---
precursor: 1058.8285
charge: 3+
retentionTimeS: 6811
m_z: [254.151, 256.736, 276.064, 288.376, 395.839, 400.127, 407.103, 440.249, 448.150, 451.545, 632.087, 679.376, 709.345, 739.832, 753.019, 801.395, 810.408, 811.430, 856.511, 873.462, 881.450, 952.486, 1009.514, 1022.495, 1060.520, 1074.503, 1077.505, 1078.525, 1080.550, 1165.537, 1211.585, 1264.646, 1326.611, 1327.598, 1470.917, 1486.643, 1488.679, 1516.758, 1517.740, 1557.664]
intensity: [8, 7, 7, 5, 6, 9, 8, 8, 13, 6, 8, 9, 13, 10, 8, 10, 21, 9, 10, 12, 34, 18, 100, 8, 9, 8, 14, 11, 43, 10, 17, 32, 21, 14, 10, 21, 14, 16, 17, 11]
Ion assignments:
254.151	internal-GPV
276.064	internal-C(+57.02)D
407.103	internal-C(+57.02)DM
448.150	internal-TAC(+57.02)D
679.376	y5
709.345	b14^2+
810.408	y6
881.450	y7
952.486	y8
1009.514	y9
1077.505	b10
1080.550	y10
1211.585	y11
1326.611	y12
1486.643	y13
1516.758	b15
1557.664	y14
Candidate sequences:
1) ESTFGYVHGVSGPVVTAC(+57.02)DMAGAAMYELVR, fairly confident, 90%
Mods: carbamidomethylation on C18; Elemental formula: C138H212N36O44S3; Mass error: +0.5 ppm; Intensity explained: 61%; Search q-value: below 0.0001; Protein: V-type proton ATPase catalytic subunit A (Atp6v1a, P50516); Protein positions: 15-44; Organism: Mus musculus

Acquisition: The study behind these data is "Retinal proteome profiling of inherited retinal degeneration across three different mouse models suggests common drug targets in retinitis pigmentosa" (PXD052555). Sample source (organism): Mus musculus. Experimental condition: material: retina; genotype: wild type; health: healthy; time: postnatal day 38; setting: dark rearing to postnatal day 28, then cyclic light rearing for 9 days; sex: male. Protein cleavage by trypsin. Spectra were recorded on Q Exactive using HCD fragmentation.